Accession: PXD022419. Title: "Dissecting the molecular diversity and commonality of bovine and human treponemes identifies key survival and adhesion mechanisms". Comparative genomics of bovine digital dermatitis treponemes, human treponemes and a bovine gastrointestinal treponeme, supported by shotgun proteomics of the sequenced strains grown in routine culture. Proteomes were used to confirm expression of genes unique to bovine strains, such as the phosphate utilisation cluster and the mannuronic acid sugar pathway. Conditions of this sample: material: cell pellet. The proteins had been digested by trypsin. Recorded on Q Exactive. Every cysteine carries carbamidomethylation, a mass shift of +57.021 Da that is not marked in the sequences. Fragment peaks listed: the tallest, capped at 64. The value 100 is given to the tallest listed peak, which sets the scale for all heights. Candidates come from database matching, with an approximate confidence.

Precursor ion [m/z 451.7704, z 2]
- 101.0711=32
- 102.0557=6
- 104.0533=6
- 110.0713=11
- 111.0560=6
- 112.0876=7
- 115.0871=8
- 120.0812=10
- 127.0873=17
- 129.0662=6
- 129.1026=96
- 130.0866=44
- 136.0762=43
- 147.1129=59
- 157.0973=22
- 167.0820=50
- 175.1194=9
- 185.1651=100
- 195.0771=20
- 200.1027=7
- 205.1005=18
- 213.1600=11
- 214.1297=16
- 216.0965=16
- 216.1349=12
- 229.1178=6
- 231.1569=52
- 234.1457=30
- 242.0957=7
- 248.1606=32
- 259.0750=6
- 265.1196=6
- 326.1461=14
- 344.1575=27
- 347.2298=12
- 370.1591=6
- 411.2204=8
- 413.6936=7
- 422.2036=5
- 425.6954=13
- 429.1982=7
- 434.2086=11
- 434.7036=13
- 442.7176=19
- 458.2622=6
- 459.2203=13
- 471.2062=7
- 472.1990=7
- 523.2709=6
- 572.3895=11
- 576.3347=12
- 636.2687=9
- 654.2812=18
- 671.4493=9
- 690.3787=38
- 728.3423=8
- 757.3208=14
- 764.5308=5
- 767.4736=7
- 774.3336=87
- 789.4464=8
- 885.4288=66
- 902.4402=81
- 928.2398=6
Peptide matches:
1. LVNTQLSK - very strong, 99%
Modified residues: none
Molecular formula: C39H71N11O13
Monoisotopic mass: 901.5233 Da
Backbone bonds with an ion: 6 of 7
Source protein: Histidine ammonia-lyase (hutH, A0AAE6M7T2)
Residues: 356-363
Order not fixed by the main ion series: T4-Q5
Ion assignments: {"a2": 185.1651, "y1-H2O": 129.1026, "y1": 147.1129, "y1-NH3": 130.0866, "y6": 690.3787, "immonium Q": 101.0711, "y2": 234.1457, "NTQ internal": 344.1575, "NTQ-H2O internal": 326.1461, "y2-H2O": 216.1349, "y3": 347.2298, "y5": 576.3347, "b2": 213.1600, "b4-NH3": 411.2204, "y7": 789.4464, "y4-NH3": 458.2622}